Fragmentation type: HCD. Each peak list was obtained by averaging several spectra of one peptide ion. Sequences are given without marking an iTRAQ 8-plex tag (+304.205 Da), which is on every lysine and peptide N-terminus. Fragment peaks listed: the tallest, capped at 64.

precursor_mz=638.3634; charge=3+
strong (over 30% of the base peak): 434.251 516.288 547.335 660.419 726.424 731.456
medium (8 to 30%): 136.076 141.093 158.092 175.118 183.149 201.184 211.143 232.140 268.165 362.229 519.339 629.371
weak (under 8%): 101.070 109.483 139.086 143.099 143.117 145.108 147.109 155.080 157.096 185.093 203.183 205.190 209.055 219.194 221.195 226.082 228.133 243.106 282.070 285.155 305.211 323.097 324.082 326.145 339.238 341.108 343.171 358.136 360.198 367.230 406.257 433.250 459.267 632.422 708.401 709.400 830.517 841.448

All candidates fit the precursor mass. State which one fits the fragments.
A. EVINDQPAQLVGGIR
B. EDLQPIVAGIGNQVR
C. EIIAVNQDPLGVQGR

C, which is EIIAVNQDPLGVQGR.

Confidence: 99%
Marked peaks: 175.118 [y1] | 232.140 [y2] | 360.198 [y3] | 459.267 [y4] | 516.288 [y5] | 629.371 [y6] | 726.424 [y7] | 841.448 [y8] | 434.251 [b1] | 547.335 [b2] | 660.419 [b3] | 731.456 [b4] | 830.517 [b5] | 158.092 [y1-NH3] | 343.171 [y3-NH3] | 709.400 [y7-NH3] | 406.257 [a1] | 519.339 [a2] | 632.422 [a3] | 157.096 [internal GV] | 183.149 [internal PL-CO] | 211.143 [internal PL] | 228.133 [internal VQ] | 243.106 [internal NQ] | 268.165 [internal PLG] | 285.155 [internal AVN] | 358.136 [internal NQD] | 367.230 [internal PLGV] | 101.070 [immonium Q] | 305.211 [whole tag]